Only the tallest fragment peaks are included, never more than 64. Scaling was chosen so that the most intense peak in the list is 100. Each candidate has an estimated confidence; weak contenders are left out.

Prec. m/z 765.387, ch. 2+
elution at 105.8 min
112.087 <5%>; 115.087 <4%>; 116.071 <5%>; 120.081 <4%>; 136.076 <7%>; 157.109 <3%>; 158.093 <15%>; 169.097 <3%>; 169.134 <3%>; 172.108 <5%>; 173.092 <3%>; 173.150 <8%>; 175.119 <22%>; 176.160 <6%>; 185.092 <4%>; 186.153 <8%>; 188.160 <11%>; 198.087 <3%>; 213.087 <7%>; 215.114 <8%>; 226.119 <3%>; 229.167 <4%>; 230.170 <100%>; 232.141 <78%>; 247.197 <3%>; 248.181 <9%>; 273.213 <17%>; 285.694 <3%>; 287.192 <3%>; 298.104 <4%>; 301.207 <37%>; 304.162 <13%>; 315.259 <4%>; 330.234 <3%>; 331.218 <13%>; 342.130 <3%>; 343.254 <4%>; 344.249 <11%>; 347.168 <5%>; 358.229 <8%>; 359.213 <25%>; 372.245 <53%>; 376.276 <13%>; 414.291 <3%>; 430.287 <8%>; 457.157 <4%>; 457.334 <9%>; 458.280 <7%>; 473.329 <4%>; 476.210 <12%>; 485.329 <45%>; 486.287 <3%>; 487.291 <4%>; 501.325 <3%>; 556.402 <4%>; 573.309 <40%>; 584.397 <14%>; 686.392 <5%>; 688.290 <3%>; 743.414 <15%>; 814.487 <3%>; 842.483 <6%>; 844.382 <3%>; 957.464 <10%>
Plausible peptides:
- (tmt)-EVDIGVPDEN(deam)GR 99%
Intensity explained: 52%; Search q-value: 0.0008
What each peak is: y1+ (175.119); y2+ (232.141); y3+ (347.168); y4+ (476.210); y6+ (688.290); y8+ (844.382); y9+ (957.464); b1+ (359.213); b2+ (458.280); b3+ (573.309); b4+ (686.392); b5+ (743.414); b6+ (842.483); y1-H2O+ (157.109); y1-NH3+ (158.093); y2-NH3+ (215.114); a1+ (331.218); a2+ (430.287); a6+ (814.487); internal PDE (342.130); internal PDEN(deam) (457.157); imm(R-NH3) (112.087); tag ion (230.170)

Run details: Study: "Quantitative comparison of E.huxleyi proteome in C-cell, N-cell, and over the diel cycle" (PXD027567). The analysed material came from Emiliania huxleyi. The digesting enzyme was trypsin. Run on Q Exactive HF, fragmented with HCD.